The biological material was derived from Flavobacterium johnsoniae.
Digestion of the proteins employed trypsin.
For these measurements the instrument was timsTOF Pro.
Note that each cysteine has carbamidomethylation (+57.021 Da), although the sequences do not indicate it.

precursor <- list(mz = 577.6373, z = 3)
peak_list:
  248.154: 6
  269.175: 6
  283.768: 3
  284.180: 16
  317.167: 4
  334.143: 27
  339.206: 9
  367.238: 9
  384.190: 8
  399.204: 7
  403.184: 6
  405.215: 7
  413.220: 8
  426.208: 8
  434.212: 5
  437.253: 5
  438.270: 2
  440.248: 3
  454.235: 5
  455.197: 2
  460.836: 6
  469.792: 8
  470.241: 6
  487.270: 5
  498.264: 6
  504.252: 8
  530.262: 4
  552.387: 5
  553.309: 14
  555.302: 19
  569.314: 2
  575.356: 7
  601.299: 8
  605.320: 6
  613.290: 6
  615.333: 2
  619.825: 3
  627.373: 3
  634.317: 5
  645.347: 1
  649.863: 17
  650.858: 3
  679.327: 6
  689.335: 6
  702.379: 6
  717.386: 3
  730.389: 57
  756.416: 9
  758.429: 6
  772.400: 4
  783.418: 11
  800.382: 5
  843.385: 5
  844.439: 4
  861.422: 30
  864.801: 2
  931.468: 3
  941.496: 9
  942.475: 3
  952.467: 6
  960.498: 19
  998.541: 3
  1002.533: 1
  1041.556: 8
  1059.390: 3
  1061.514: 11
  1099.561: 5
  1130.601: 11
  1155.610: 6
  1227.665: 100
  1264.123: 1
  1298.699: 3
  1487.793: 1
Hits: {"AFDVAPAVVMFLGEHK": "99%"}
PTMs: none
Elemental formula: C81H123N19O21S
Error: +2.3 ppm
Share of listed intensity explained: 49%
Bonds covered: 9 of 15
Protein match: Outer membrane protein beta-barrel domain-containing protein (Fjoh_1311, A5FKD0)
Species: Flavobacterium johnsoniae
Annotated peaks:
y3: 413.22
y4: 470.24
y6: 730.39
y7: 861.42
y8: 960.50
y10: 1130.60
y11: 1227.67
y12: 1298.70
b3: 334.14
b5: 504.25
b6: 601.30
y8-18: 942.48
y9-18: 1041.56
y11-18(2+): 605.32
int VAPA: 339.21
int PAVV: 367.24
int PAVVMF: 645.35